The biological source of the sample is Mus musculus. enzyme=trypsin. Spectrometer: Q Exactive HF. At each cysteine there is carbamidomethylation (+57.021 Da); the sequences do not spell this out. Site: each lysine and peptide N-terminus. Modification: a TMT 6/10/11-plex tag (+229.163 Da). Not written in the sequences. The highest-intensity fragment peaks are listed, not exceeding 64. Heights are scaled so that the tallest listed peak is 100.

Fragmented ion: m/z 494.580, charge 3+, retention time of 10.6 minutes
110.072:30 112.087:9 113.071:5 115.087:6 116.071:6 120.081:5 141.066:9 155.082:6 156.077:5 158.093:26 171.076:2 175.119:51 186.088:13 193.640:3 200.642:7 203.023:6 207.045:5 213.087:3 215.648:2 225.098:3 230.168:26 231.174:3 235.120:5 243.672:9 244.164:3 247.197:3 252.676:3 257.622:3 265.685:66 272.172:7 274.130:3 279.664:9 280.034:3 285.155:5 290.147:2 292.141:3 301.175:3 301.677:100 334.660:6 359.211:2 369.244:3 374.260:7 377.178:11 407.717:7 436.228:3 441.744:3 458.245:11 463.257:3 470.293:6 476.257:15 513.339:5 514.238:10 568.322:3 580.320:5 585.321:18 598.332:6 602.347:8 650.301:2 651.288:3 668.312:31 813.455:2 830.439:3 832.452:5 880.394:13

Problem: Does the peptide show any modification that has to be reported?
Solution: Negative.

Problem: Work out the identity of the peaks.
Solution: 175.119 (y1+ +R); 290.147 (y2+ +D); 377.178 (y3+ +S); 514.238 (y4+ +H); 257.622 (y4++); 668.312 (y6+ +GP); 334.660 (y6++); 880.394 (y8+ +PD); 193.640 (b1++ +R); 244.164 (b2++ +T); 602.347 (b3+ +D); 301.677 (b3++); 407.717 (b5++ +PD); 436.228 (b6++ +G); 158.093 (y1-NH3+); 650.301 (y6-H2O+); 651.288 (y6-NH3+); 470.293 (b2-NH3+); 585.321 (b3-NH3+); 155.082 (int(GP)); 213.087 (int(DP)); 225.098 (int(HS)); 235.120 (int(PH)); 292.141 (int(GPH)); 110.072 (imm. H); 112.087 (imm. R-NH3)

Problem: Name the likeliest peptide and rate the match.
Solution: RTDPDGPHSDR, probability 90%